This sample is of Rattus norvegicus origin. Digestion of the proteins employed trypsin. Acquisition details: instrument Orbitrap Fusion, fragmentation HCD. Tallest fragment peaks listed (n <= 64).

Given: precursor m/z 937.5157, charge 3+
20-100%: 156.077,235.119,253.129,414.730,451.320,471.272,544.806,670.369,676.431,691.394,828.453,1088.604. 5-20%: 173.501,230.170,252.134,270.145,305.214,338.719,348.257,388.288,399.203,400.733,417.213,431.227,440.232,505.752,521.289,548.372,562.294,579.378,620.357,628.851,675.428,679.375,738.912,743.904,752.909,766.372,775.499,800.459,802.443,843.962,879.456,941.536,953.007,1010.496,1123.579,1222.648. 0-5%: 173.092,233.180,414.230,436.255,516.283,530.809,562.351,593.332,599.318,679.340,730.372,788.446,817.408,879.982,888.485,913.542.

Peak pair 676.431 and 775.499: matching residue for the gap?
The peaks are 99.068 apart, matching valine (V) with residue mass 99.068.

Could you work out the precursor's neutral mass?
In daltons, 2809.525, from (m/z − 1.00728) × 3.

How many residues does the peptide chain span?
20 residues.

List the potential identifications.
(+304.21)-TDVAHIFPATFVTAEMVPQK(+304.21) 99%

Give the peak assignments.
451.320 [y1], 579.378 [y2], 676.431 [y3], 338.719 [y3^2+], 775.499 [y4], 521.289 [b2], 620.357 [b3], 691.394 [b4], 828.453 [b5], 414.730 [b5^2+], 941.536 [b6], 471.272 [b6^2+], 1088.604 [b7], 544.806 [b7^2+], 593.332 [b8^2+], 628.851 [b9^2+], 679.375 [b10^2+], 752.909 [b11^2+], 802.443 [b12^2+], 888.485 [b14^2+], 953.007 [b15^2+], 562.351 [y2-NH3], 670.369 [b10-H2O^2+], 743.904 [b11-H2O^2+], 843.962 [b13-H2O^2+], 800.459 [a5], 913.542 [a6], 173.092 [int AT], 252.134 [int PAT-H2O], 270.145 [int PAT], 417.213 [int FPAT], 516.283 [int PATFV], 305.214 [intact tag]